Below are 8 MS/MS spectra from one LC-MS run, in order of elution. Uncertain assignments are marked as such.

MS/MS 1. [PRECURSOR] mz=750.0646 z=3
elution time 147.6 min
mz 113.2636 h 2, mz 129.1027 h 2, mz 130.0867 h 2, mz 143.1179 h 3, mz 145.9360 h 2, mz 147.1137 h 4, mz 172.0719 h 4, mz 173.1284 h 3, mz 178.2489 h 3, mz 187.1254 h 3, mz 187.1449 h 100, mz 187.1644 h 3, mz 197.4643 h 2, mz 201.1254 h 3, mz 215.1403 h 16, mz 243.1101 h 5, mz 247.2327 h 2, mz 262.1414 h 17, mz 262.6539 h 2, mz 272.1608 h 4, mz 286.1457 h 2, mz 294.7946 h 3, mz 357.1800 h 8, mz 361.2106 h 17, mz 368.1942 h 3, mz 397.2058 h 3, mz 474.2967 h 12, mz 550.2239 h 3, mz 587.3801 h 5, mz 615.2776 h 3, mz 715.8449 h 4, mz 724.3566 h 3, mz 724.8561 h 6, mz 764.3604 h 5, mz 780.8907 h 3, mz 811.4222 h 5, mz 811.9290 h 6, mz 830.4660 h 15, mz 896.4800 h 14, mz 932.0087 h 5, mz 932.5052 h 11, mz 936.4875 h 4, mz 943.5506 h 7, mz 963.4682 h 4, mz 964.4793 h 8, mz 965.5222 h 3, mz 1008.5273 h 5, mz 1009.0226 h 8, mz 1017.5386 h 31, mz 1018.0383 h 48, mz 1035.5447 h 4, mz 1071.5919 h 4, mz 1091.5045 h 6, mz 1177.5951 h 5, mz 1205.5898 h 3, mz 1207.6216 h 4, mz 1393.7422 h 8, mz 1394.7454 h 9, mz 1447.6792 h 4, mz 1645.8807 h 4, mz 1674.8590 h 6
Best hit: TIGNAGLDISVNQLNEIIVDK, carrying a sodium ion in place of a proton (+21.982 Da) at an undetermined site (very likely)
Observed mass: 2247.172 Da
Assigned peaks: 187.1449 = a2, 1018.0383 = y19++ 13C, 1017.5386 = y19++, 361.2106 = y3, 262.1414 = y2, 215.1403 = b2, 830.4660 = y7, 896.4800 = y16++, 474.2967 = y4, 932.5052 = y17++ 13C, 1009.0226 = y19-NH3++, 357.1800 = int. LNE, 964.4793 = b10, 943.5506 = y8, 811.9290 = y14++ 13C, 587.3801 = y5, 1177.5951 = b12, 932.0087 = y17++, 1008.5273 = y19-H2O++, 243.1101 = int. NQ, 764.3604 = b8, 811.4222 = y14++, 147.1137 = y1, 936.4875 = a10, 172.0719 = int. GN, 272.1608 = b3, 368.1942 = b4-H2O, 201.1254 = int. IS, 173.1284 = int. IS-CO, 129.1027 = y1-H2O, 130.0867 = y1-NH3

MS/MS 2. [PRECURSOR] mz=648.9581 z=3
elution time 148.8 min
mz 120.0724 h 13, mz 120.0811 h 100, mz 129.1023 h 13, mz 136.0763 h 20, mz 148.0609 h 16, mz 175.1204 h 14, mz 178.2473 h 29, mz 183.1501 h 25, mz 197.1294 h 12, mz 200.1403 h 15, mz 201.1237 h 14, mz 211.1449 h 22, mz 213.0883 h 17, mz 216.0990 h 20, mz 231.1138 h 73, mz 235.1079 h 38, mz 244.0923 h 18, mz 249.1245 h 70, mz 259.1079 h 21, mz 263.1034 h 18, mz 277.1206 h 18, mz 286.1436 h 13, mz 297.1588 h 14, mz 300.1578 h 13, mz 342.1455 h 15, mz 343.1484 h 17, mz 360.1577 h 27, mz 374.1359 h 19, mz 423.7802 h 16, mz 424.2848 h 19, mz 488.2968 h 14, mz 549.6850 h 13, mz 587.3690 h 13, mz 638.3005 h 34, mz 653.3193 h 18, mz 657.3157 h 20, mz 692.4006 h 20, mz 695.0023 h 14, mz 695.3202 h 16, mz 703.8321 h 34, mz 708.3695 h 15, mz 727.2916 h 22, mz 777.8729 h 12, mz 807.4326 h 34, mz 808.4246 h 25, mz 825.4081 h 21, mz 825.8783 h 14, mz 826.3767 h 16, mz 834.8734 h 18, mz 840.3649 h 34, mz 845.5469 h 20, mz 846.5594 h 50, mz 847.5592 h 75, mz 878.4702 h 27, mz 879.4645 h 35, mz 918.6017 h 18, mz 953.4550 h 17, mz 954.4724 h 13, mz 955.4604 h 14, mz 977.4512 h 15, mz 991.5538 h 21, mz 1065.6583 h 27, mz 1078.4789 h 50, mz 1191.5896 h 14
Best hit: EFDFTNITHLSLNDQE and a sodium ion in place of a proton (+21.982 Da), position not fixed by the fragments (toss-up)
Observed mass: 1943.852 Da
Assigned peaks: 120.0811 = immonium F, 249.1245 = a2, 1078.4789 = y9, 703.8321 = y12++, 840.3649 = y7, 727.2916 = y6, 259.1079 = b2-H2O, 374.1359 = b3-H2O, 834.8734 = y14++, 277.1206 = b2, 653.3193 = b11++, 148.0609 = y1, 695.3202 = y12-NH3++, 826.3767 = b14-H2O++, 825.8783 = y14-H2O++

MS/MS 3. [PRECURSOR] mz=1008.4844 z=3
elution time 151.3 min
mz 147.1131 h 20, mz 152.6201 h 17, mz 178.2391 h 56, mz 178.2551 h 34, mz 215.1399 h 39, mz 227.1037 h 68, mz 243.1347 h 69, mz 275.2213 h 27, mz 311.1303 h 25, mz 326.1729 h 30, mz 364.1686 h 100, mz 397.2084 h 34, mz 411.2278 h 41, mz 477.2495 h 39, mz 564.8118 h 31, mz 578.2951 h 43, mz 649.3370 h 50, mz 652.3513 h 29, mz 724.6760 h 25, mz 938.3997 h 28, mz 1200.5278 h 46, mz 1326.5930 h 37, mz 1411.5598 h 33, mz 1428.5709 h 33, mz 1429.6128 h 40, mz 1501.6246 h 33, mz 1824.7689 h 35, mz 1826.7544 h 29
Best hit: IEVSVLMGANLAPEVANDNFC(cam)EATIGC(cam)K as its M+1 isotope (very likely)
Explained intensity: 61%
Bond coverage: 9 of 27
Observed mass: 3022.431 Da (M+1 peak)
Assigned peaks: 364.1686 = y3, 243.1347 = b2, 227.1037 = int. PE, 649.3370 = y6, 578.2951 = y5, 411.2278 = b4-H2O, 477.2495 = y4, 215.1399 = a2, 1824.7689 = y16, 397.2084 = int. APEV, 1428.5709 = y12, 1411.5598 = y12-NH3, 326.1729 = int. PEV, 938.3997 = y8, 147.1131 = y1

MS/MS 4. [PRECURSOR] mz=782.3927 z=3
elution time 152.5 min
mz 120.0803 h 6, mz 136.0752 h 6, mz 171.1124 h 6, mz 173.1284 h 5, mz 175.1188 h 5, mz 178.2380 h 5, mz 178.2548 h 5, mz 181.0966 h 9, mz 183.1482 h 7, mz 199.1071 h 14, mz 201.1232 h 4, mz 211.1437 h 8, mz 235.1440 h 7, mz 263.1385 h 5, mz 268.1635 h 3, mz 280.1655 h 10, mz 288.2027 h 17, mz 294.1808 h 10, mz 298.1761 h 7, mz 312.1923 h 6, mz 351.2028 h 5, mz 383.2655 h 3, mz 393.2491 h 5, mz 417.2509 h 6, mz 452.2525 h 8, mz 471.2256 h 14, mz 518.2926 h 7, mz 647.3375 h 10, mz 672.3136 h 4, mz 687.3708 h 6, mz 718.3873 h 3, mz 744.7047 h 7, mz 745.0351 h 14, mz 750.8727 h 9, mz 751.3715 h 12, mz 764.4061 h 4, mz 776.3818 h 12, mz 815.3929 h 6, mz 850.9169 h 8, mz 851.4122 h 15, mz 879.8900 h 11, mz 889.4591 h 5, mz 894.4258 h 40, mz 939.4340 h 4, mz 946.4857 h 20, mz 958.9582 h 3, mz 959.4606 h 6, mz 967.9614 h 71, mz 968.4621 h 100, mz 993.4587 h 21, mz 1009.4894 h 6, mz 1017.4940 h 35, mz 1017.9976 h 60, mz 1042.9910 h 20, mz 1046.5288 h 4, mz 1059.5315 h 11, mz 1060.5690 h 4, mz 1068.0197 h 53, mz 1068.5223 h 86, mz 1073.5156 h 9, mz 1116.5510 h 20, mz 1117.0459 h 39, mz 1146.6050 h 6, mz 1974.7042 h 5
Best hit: IPTVFSAEGQFSLGLEETELR and a sodium ion in place of a proton (+21.982 Da), position not fixed by the fragments (very likely)
Observed mass: 2344.156 Da
Assigned peaks: 968.4621 = y17++ 13C, 1068.5223 = y19++ 13C, 967.9614 = y17++, 1017.9976 = y18++ 13C, 1068.0197 = y19++, 894.4258 = y16++, 1117.0459 = y20++ 13C, 1017.4940 = y18++, 1116.5510 = y20++, 946.4857 = y8, 288.2027 = y2, 851.4122 = y15++ 13C, 745.0351 = y20+++ 13C, 776.3818 = y6, 294.1808 = b3-H2O, 647.3375 = y5, 280.1655 = int. PTV-H2O, 850.9169 = y15++, 211.1437 = b2, 298.1761 = int. PTV, 744.7047 = y20+++, 518.2926 = y4, 183.1482 = a2, 120.0803 = immonium F, 1146.6050 = y10, 959.4606 = y17-NH3++, 312.1923 = b3, 815.3929 = y14++, 417.2509 = y3, 175.1188 = y1, 889.4591 = y7, 393.2491 = b4-H2O, 958.9582 = y17-H2O++

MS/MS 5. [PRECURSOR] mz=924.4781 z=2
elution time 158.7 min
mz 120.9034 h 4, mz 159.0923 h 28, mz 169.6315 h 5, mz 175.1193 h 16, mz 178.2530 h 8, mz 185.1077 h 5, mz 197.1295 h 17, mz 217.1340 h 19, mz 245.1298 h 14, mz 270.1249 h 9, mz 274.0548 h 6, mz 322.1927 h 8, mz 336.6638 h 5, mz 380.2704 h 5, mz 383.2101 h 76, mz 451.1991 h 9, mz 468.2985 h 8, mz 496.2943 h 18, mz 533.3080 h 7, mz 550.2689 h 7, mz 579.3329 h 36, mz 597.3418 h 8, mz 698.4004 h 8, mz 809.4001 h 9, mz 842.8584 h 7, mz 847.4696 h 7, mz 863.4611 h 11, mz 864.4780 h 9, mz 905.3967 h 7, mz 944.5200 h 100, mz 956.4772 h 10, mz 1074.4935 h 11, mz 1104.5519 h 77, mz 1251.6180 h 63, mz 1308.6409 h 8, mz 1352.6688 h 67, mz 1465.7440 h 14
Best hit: (+26)-LGWLTFC(cam)PSNLGTTVR (very likely)
Explained intensity: 75%
Bond coverage: 9 of 15
Observed mass: 1846.942 Da
Assigned peaks: 944.5200 = y9, 1104.5519 = y10, 383.2101 = b3, 1352.6688 = y12, 1251.6180 = y11, 579.3329 = b5-H2O, 159.0923 = immonium W, 496.2943 = b4, 197.1295 = b2, 175.1193 = y1, 1465.7440 = y13, 597.3418 = b5, 468.2985 = a4, 847.4696 = y8, 533.3080 = y5

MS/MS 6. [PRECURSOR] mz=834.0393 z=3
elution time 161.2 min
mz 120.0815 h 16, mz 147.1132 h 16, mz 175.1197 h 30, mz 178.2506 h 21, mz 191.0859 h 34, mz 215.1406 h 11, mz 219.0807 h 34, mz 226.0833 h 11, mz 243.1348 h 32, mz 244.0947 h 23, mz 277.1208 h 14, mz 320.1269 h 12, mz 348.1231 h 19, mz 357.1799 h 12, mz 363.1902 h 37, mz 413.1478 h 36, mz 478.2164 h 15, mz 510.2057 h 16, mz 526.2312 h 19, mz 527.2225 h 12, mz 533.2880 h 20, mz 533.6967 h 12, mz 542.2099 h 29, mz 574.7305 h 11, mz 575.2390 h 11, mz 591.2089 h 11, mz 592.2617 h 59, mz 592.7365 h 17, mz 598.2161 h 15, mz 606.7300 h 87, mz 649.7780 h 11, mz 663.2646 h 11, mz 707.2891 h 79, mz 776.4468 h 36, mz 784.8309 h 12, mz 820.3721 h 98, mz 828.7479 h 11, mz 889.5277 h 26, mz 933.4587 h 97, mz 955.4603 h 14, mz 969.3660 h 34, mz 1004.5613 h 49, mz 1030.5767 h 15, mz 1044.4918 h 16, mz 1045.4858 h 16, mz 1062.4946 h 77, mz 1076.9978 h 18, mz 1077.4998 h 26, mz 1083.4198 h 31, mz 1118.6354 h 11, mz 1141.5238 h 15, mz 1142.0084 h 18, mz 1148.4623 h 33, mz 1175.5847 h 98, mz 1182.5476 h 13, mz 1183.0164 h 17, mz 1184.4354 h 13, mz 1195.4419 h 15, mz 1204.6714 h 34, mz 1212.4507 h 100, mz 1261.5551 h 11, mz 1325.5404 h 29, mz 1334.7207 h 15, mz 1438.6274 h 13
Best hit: M(ox)AENENLENEILEILDNDSEK plus a sodium ion in place of a proton (+21.982 Da), site not determined (very likely)
Observed mass: 2499.096 Da
Assigned peaks: 1212.4507 = b10, 820.3721 = y7, 1175.5847 = y10, 933.4587 = y8, 707.2891 = y6, 1062.4946 = y9, 592.2617 = y5, 363.1902 = y3, 969.3660 = b8, 219.0807 = b2, 191.0859 = a2, 243.1348 = int. EI, 1083.4198 = b9, 1325.5404 = b11, 1077.4998 = y18++ 13C, 244.0947 = int. EN, 348.1231 = b3, 1076.9978 = y18++, 1045.4858 = y9-NH3, 147.1132 = y1, 1044.4918 = y9-H2O, 478.2164 = y4, 1141.5238 = y19++, 955.4603 = y16++, 1438.6274 = b12, 357.1799 = int. ENL, 320.1269 = a3, 226.0833 = int. EN-H2O, 215.1406 = int. EI-CO, 591.2089 = b5, 575.2390 = y5-NH3

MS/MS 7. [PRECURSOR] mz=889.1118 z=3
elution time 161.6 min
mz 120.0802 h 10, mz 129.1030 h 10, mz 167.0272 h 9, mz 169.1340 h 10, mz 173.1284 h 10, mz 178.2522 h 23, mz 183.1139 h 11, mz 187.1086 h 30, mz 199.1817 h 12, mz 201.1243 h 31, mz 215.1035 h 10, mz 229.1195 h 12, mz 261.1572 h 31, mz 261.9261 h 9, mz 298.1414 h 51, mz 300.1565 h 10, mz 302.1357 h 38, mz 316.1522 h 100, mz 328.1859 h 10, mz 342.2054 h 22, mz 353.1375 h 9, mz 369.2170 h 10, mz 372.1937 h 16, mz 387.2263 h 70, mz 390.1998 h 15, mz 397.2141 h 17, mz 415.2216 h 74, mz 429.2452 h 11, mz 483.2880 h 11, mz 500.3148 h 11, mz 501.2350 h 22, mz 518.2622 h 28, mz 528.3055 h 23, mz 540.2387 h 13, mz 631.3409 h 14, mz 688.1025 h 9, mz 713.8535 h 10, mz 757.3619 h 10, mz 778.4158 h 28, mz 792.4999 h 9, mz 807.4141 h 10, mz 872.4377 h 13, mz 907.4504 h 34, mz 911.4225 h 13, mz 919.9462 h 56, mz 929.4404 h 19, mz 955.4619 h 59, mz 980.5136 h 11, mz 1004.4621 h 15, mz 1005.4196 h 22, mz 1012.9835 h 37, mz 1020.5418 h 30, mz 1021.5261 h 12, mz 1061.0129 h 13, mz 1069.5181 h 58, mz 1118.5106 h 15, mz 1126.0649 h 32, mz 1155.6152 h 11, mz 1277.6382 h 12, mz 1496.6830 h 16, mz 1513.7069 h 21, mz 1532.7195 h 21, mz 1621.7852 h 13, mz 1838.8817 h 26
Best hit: LSDVIIDAPVENEDIIEFLQENK + a sodium ion in place of a proton (+21.982 Da) (site open) (very likely)
Observed mass: 2664.314 Da
Assigned peaks: 316.1522 = b3, 415.2216 = b4, 387.2263 = a4, 955.4619 = y16++, 1069.5181 = y18++, 919.9462 = y15++, 298.1414 = b3-H2O, 302.1357 = int. SDV, 1012.9835 = y17++, 907.4504 = y7, 1126.0649 = y19++, 261.1572 = y2, 201.1243 = b2, 187.1086 = int. DV-CO, 1020.5418 = y8, 778.4158 = y6, 518.2622 = y4, 1838.8817 = y15, 528.3055 = b5, 342.2054 = int. IID, 501.2350 = y4-NH3, 1513.7069 = y12, 1532.7195 = b14, 397.2141 = b4-H2O, 372.1937 = y3-H2O, 1496.6830 = y12-NH3, 1004.4621 = y17-NH3++, 390.1998 = y3, 631.3409 = y5, 911.4225 = y15-NH3++, 1061.0129 = y18-NH3++, 229.1195 = int. ID, 183.1139 = b2-H2O, 328.1859 = int. DVI, 173.1284 = a2, 129.1030 = y1-H2O, 757.3619 = y12++, 300.1565 = int. IDA, 120.0802 = immonium F, 215.1035 = int. DV

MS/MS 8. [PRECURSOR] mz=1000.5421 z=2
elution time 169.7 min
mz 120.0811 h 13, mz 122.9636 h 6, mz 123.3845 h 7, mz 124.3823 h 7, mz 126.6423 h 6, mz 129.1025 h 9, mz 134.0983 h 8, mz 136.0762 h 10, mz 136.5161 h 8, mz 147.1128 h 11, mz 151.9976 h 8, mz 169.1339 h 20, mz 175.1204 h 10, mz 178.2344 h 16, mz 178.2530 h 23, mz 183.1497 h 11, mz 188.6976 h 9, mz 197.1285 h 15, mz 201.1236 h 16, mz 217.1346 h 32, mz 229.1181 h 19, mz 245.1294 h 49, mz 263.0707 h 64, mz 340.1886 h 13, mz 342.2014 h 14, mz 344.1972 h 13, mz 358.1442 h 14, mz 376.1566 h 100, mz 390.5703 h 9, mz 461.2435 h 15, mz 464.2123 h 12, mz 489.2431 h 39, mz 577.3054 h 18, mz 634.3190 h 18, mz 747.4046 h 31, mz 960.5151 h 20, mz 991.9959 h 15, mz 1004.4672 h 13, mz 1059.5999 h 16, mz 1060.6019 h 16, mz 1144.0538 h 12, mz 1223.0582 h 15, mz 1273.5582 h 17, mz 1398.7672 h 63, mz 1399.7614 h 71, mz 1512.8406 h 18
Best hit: DM(ox)IILPELVGGVIGIYN(-nh3)GK (likely)
Observed mass: 1999.070 Da
Assigned peaks: 376.1566 = b3, 1399.7614 = y14 13C, 263.0707 = b2, 1398.7672 = y14, 489.2431 = b4, 747.4046 = y7, 960.5151 = y10, 634.3190 = y6, 577.3054 = y5, 1060.6019 = y11 13C, 1059.5999 = y11, 461.2435 = a4, 342.2014 = int. ELV, 358.1442 = b3-H2O, 340.1886 = int. LPE, 464.2123 = y4, 147.1128 = y1, 136.0762 = immonium Y, 129.1025 = y1-H2O

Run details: Sample origin: Caenorhabditis elegans. Experimental condition: material: whole body; genotype: wild type; treatment: Pseudomonas lurida MYb11; time: 12 h post L4 (young adult); medium: peptone-free medium plates. Proteins were cut into peptides with trypsin. Instrument used: Orbitrap Fusion Lumos. Fragmentation used: HCD.